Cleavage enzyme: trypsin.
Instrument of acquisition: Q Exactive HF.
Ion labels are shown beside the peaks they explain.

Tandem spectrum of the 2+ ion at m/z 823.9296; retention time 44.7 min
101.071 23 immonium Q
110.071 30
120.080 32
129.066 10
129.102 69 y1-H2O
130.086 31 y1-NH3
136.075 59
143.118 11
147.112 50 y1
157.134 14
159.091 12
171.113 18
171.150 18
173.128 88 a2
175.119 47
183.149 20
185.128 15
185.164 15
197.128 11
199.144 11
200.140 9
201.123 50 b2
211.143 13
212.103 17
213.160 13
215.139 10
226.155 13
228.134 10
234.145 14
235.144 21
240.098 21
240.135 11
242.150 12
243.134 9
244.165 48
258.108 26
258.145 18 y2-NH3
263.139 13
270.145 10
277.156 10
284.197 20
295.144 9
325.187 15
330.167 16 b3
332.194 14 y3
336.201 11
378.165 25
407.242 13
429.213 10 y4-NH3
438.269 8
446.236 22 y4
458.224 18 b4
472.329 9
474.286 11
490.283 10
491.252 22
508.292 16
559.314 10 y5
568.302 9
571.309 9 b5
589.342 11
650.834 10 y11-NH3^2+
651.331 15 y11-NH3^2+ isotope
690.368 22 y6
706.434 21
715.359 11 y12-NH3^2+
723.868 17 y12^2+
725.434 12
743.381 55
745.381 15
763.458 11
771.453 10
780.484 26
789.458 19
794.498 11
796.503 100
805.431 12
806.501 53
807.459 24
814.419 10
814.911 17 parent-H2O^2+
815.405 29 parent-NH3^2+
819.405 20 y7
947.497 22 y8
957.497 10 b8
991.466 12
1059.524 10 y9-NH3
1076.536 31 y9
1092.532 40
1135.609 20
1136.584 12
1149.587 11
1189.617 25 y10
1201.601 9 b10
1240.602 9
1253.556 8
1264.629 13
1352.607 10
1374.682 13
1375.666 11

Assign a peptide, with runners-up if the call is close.
SIEQLEKEMLNGQK
Conf.: strong, 90%
Lower-ranked matches: none

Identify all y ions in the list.
y1, y3, y4, y5, y6, y7, y8, y9, y10 and y12.

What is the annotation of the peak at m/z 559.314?
The peak at m/z 559.314 belongs to y5, i.e. the last 5 residues (LNGQK), charge 1+.

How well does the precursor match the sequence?
The m/z should be 823.9245 in theory, so the error is +6.1 ppm.